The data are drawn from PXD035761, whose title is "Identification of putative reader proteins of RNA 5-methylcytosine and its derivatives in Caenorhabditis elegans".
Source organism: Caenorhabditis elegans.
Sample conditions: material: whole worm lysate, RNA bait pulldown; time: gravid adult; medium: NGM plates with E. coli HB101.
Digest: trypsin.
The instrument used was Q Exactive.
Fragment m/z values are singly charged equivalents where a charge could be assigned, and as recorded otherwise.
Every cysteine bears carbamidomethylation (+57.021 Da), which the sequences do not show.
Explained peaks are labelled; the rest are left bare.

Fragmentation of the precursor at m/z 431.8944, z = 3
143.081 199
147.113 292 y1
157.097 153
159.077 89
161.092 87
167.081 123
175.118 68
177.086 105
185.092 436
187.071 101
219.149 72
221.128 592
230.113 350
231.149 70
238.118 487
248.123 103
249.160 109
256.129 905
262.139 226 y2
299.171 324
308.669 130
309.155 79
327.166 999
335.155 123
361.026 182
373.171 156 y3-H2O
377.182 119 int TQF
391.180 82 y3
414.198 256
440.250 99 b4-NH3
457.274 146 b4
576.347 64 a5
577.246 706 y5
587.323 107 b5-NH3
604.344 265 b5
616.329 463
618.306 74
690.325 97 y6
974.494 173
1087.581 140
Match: KVTQFLGEEDK, 99%
Matched intensity: 25%; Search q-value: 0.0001; Stretches of unproven order: K1-Q4, G7-E8